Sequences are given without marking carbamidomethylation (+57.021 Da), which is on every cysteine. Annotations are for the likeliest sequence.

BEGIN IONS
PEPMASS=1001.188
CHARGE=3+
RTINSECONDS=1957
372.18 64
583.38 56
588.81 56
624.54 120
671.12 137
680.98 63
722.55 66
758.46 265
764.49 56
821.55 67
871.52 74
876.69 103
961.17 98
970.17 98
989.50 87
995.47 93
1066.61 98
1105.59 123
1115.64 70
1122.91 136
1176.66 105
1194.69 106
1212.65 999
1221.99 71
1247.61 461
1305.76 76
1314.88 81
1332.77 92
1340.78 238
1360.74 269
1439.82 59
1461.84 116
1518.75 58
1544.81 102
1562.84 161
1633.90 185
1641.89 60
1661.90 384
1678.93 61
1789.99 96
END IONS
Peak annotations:
- 1212.65: y11+
- 1247.61: b12+
- 1661.90: b16+
- 1360.74: b13+
- 758.46: y7+
- 1340.78: y12+
- 1633.90: a16+
- 1562.84: b15+
- 671.12: y12++
- 1122.91: b21++
- 1105.59: b10+
- 624.54: b12++
- 1461.84: b14+
- 1194.69: y11-H2O+
- 1176.66: b11+
- 876.69: b25+++
- 1544.81: b15-H2O+
- 1789.99: b17+
- 995.47: prec-H2O+++
- 1332.77: a13+
- 871.52: y8+
- 1221.99: b23++
- 1115.64: y10+
- 821.55: y15++
- 722.55: b14-H2O++
- 372.18: b4+
- 680.98: b13++
- 1641.89: y15+
- 1439.82: y13+
- 588.81: b11++
Proposed peptides:
  GTNVIYDRADAAITTVKPDELPTNAVEK	high, 90%
Theoretical neutral mass: 3000.5404 Da | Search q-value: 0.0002

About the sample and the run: The sample: run type: fraction series; organism: Candidatus Nanohaloarchaeum antarcticus with Halorubrum lacusprofundi (enrichment co-culture); material: cells (whole cell protein extract); extract: SDS-PAGE gel slice, in-gel trypsin digest; fraction: gel slice below 52 kDa. Protease used: trypsin. Instrument | Orbitrap Fusion Lumos. Fragment masses are of low resolution, good to about 0.5 m/z.